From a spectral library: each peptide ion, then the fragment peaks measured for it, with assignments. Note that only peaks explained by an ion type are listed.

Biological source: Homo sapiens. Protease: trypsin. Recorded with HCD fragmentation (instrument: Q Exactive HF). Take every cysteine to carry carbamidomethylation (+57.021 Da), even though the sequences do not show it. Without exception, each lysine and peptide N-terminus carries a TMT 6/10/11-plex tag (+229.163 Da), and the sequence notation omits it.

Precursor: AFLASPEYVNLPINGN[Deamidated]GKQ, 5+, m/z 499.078
230.170 1000 <whole tag>
561.359 988 <b3>
448.276 772 <b2>
136.076 651 <immonium Y>
183.149 621 <internal LP-CO>
632.397 540 <b4>
719.429 409 <b5>
301.207 358 <b1>
945.524 341 <b7>
227.103 332 <internal PE>
120.081 330 <immonium F>
147.076 260 <y1>
701.415 200 <b5-H2O>
390.166 174 <internal PEY>
847.447 170 <y6>
211.144 169 <internal LP>
415.286 139 <internal GK>
199.108 137 <internal PE-CO>
273.212 130 <a1>
420.281 126 <a2>
676.383 113 <y4>
733.403 110 <y5>
504.333 109 <y2>
830.422 107 <y6-NH3>
235.144 106 <internal YV-CO>
716.360 106 <internal PEYVNL>
603.279 97 <internal PEYVN>
533.365 96 <a3>
325.187 84 <internal NLP>
927.513 78 <b7-H2O>
604.401 77 <a4>
263.139 76 <internal YV>
1108.585 68 <b8>
214.118 66 <internal VN>
691.432 62 <a5>
387.292 59 <internal GK-CO>
829.436 55 <y13-H2O++>
377.181 53 <internal YVN>
489.234 52 <internal PEYV>
917.527 50 <a7>
314.134 49 <internal SPE>
Match probability: 90%

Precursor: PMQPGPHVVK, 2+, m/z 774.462
230.170 1000 <whole tag>
586.322 692 <b3>
962.599 567 <y7>
458.264 494 <b2>
475.344 456 <y2>
376.276 399 <y1>
558.328 370 <a3>
488.262 278 <internal PGPHV>
430.269 263 <a2>
574.413 258 <y3>
740.396 239 <b5>
808.524 199 <y5>
974.508 199 <b7>
389.193 187 <internal PGPH>
235.119 113 <internal PH>
711.472 106 <y4>
865.546 106 <y6>
110.072 103 <immonium H>
1073.576 90 <b8>
1045.580 87 <a8>
207.124 82 <internal PH-CO>
946.515 72 <a7>
481.803 58 <y7++>
1172.646 56 <b9>
487.757 52 <b7++>
1073.633 50 <y8-NH3>
155.081 46 <internal PG>
957.483 41 <b7-NH3>
334.188 39 <internal PHV>
327.223 35 <b1>
292.140 33 <internal GPH>
Match probability: 99%

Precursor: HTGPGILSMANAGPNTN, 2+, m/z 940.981
212.103 1000 <internal PN>
679.374 744 <b5>
487.786 706 <b8-H2O++>
230.170 649 <whole tag>
792.458 599 <b6>
764.463 569 <a6>
367.228 543 <b1>
216.098 421 <y2-H2O>
313.150 396 <internal PNT>
905.543 391 <b7>
428.177 389 <y4-NH3>
468.277 375 <b2>
525.299 358 <b3>
445.204 323 <y4>
155.081 312 <internal GP>
269.124 303 <internal GPN>
974.563 267 <b8-H2O>
295.140 245 <internal PNT-H2O>
331.125 241 <y3-NH3>
496.790 219 <b8++>
184.108 217 <internal PN-CO>
1308.696 210 <b11>
485.199 207 <y5-NH3>
370.172 207 <internal GPNT>
992.575 192 <b8>
427.193 178 <y4-H2O>
330.141 171 <y3-H2O>
234.108 168 <y2>
484.215 158 <y5-H2O>
502.226 123 <y5>
186.087 121 <internal AN>
110.072 120 <immonium H>
553.306 102 <b9-H2O++>
1123.615 101 <b9>
339.234 101 <a1>
1105.603 93 <b9-H2O>
133.061 92 <y1>
877.547 85 <a7>
Match probability: 99%